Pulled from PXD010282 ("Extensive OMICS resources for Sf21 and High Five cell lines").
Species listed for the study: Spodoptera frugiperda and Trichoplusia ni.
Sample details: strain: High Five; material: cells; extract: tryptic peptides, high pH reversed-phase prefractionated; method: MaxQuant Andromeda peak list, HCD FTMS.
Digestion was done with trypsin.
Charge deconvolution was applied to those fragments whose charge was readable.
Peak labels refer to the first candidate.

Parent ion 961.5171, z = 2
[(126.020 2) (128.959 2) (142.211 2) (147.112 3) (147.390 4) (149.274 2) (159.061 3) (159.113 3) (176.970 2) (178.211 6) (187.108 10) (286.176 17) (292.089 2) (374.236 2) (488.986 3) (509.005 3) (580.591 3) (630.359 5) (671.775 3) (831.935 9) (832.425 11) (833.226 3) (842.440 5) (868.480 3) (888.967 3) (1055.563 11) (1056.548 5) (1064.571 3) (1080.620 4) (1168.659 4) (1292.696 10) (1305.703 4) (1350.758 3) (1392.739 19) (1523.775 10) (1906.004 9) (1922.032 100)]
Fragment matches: [(147.112, "y1 +K"), (374.236, "y3 +NL"), (630.359, "y6 +GQA"), (842.440, "y8 +PD"), (1055.563, "y10 +GR"), (1168.659, "y11 +L"), (1305.703, "y12 +H"), (1392.739, "y13 +S"), (1523.775, "y14 +M"), (868.480, "y16++ +VL"), (187.108, "b2 +SV"), (286.176, "b3 +V"), (1292.696, "b12"), (831.935, "b16++"), (159.113, "a2"), (1922.032, "parent")]
Putative IDs:
1. SVVLMSHLGRPDGQANLK - 99%
Molecular formula: C82H140N26O25S; Calculated mass: 1921.0204 Da; Intensity explained: 73%; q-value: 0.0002; Precursor neutral mass: 1921.020 Da; Stretches of unproven order: S1-V2, G9-R10, P11-D12, G13-A15